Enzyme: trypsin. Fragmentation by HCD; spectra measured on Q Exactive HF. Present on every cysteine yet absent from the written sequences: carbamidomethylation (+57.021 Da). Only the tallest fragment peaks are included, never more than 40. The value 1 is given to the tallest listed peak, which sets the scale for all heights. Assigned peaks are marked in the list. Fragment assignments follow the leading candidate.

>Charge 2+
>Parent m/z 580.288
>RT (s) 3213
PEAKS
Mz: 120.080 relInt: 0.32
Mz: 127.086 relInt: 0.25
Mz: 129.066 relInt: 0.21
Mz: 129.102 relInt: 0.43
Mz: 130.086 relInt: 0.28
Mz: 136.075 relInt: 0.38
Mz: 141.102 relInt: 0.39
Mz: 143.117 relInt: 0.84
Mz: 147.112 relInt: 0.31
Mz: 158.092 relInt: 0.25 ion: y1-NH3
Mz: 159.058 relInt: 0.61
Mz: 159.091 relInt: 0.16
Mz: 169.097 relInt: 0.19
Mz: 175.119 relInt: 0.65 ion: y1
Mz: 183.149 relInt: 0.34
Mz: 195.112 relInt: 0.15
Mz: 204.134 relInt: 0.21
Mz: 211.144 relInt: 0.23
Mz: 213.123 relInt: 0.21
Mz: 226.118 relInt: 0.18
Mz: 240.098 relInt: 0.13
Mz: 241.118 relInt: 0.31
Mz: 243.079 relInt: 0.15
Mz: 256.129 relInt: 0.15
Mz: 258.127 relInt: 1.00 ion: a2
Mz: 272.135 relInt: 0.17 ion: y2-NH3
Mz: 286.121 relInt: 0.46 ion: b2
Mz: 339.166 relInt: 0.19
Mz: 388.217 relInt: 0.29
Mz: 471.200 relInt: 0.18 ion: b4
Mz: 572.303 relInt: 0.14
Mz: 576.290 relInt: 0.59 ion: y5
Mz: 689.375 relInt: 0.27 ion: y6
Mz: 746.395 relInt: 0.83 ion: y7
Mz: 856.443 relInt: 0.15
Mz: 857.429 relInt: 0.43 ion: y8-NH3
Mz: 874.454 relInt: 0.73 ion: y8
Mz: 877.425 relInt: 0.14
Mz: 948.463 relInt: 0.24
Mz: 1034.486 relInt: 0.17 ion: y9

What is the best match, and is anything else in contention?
{"(+26.02)-VCQGIGMVNR": "85%"}

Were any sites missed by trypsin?
No site was missed.

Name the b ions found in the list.
b2 and b4.

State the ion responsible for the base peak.
The peak at m/z 258.127 is a2: the first 2 residues (VC), charge 1+, minus CO.

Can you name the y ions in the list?
y1, y5, y6, y7, y8 and y9.